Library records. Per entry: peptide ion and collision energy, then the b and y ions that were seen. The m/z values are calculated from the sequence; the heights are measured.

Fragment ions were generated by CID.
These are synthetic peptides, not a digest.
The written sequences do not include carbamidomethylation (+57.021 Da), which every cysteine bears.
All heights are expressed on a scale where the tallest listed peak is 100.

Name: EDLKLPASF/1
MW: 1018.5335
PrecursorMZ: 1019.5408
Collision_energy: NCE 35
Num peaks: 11
358.161 6 b3
421.208 15 y4
486.256 29 b4
534.292 22 y5
599.340 100 b5
662.387 8 y6
696.393 2 b6
767.430 11 b7
775.471 60 y7
854.462 20 b8
890.498 2 y8

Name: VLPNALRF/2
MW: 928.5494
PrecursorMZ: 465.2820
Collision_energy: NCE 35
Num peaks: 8
166.086 2 y1
213.160 10 b2
359.206 100 y6++
382.742 5 b7++
415.748 1 y7++
435.271 2 y3
717.404 30 y6
764.478 3 b7

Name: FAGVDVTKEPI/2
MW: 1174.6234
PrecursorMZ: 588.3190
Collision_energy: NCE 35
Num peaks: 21
219.113 7 b2
229.155 65 y2
276.134 10 b3
343.708 2 y6++
358.197 9 y3
375.203 15 b4
401.221 2 y7++
479.266 9 y9++
486.292 10 y4
490.230 17 b5
514.785 7 y10++
522.772 30 b10++
686.408 10 y6
690.346 3 b7
801.435 69 y7
818.441 17 b8
900.504 4 y8
947.483 100 b9
957.525 18 y9
1028.562 6 y10
1044.536 2 b10

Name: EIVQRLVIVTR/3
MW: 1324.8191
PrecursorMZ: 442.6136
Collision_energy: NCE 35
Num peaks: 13
243.134 1 b2
244.663 19 y4++
276.167 6 y2
294.197 3 y5++
370.227 3 b6++
375.235 23 y3
419.761 16 b7++
428.790 9 y7++
476.303 4 b8++
488.319 100 y4
492.819 14 y8++
542.353 18 y9++
587.388 10 y5

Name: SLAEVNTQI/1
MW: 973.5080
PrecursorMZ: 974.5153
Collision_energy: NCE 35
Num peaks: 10
361.208 3 y3
401.203 9 b4
475.251 22 y4
500.271 26 b5
574.320 14 y5
614.314 22 b6
703.362 10 y6
715.362 55 b7
774.399 16 y7
843.421 100 b8

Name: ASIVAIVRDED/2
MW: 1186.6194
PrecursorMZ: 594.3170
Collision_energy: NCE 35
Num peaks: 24
263.087 2 y2
272.160 7 b3
371.229 18 b4
373.688 3 y6++
378.114 11 y3
405.763 3 b8++
409.206 1 y7++
442.266 20 b5
458.740 4 y8++
463.277 9 b9++
515.282 12 y9++
527.798 100 b10++
534.215 54 y4
555.350 36 b6
558.798 7 y10++
633.284 56 y5
654.419 25 b7
746.368 54 y6
810.520 41 b8
817.405 55 y7
916.473 20 y8
925.547 12 b9
1029.557 2 y9
1054.589 8 b10

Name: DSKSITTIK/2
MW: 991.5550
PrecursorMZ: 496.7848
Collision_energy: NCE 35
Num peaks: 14
147.113 2 y1
260.197 1 y2
331.161 2 b3
361.245 2 y3
395.755 21 y7++
418.193 2 b4
439.271 100 y8++
462.292 8 y4
575.376 8 y5
632.325 2 b6
662.408 52 y6
733.373 3 b7
790.503 4 y7
846.457 4 b8

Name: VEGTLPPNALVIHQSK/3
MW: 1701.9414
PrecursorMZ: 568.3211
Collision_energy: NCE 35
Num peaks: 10
229.118 8 b2
387.187 1 b4
500.271 4 b5
602.346 39 y11++
612.346 1 y5
658.888 14 y12++
709.412 2 y13++
711.415 1 y6
737.922 100 y14++
802.444 7 y15++

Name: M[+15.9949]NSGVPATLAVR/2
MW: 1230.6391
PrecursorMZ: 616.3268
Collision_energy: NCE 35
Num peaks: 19
262.086 8 b2
274.187 1 y2
345.224 4 y3
349.118 6 b3
364.227 2 y7++
406.139 3 b4
413.761 1 y8++
442.272 3 y9++
458.309 2 y4
505.208 36 b5
559.356 3 y5
727.446 100 y7
774.345 1 b8
826.515 3 y8
883.536 17 y9
887.429 2 b9
958.466 1 b10
970.568 10 y10
1057.535 2 b11

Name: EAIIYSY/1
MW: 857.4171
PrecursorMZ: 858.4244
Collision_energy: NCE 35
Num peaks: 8
269.113 6 y2
314.171 25 b3
427.255 43 b4
432.177 33 y3
545.261 44 y4
590.318 100 b5
658.345 11 y5
677.350 97 b6

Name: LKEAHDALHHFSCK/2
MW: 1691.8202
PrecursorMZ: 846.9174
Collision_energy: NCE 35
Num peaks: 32
242.186 2 b2
307.143 9 y2
371.229 10 b3
394.175 28 y3
442.266 7 b4
508.270 4 b9++
541.244 42 y4
557.759 1 y9++
576.799 7 b10++
579.325 30 b5
626.288 9 y10++
650.333 13 b11++
661.807 23 y11++
678.303 84 y5
693.849 9 b12++
694.352 81 b6
726.328 53 y12++
765.389 43 b7
773.865 55 b13++
790.375 19 y13++
815.362 76 y6
878.473 58 b8
928.446 28 y7
999.483 100 y8
1015.532 89 b9
1114.510 61 y9
1152.591 63 b10
1251.569 39 y10
1299.659 47 b11
1322.606 26 y11
1386.691 13 b12
1451.648 10 y12

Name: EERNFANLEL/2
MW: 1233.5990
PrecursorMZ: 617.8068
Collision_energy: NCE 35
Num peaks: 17
261.145 9 y2
374.229 6 y3
415.194 3 b3
431.196 2 b7++
487.738 20 b8++
488.271 9 y4
529.237 9 b4
552.259 100 b9++
553.285 28 y9++
559.309 4 y5
676.305 5 b5
706.377 1 y6
747.342 8 b6
861.385 9 b7
974.469 24 b8
976.521 2 y8
1103.512 3 b9

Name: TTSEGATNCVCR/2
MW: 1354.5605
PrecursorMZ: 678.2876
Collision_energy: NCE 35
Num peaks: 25
203.103 4 b2
290.135 1 b3
335.150 32 y2
405.173 3 y6++
419.177 8 b4
434.218 22 y3
440.692 5 y7++
469.203 4 y8++
476.199 5 b5
533.724 7 y9++
547.236 53 b6
577.240 100 y10++
594.249 36 y4
627.764 6 y11++
648.284 26 b7
708.292 55 y5
762.326 7 b8
809.339 93 y6
880.376 22 y7
922.357 6 b9
937.398 83 y8
1021.425 10 b10
1066.440 17 y9
1153.472 25 y10
1181.456 10 b11

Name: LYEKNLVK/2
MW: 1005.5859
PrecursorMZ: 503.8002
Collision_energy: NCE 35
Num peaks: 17
147.113 5 y1
246.181 5 y2
277.155 20 b2
359.265 3 y3
365.727 4 y6++
381.213 4 b6++
406.197 6 b3
430.747 3 b7++
447.258 87 y7++
473.308 16 y4
534.292 2 b4
601.403 27 y5
648.335 3 b5
730.446 100 y6
761.419 11 b6
860.488 40 b7
893.509 14 y7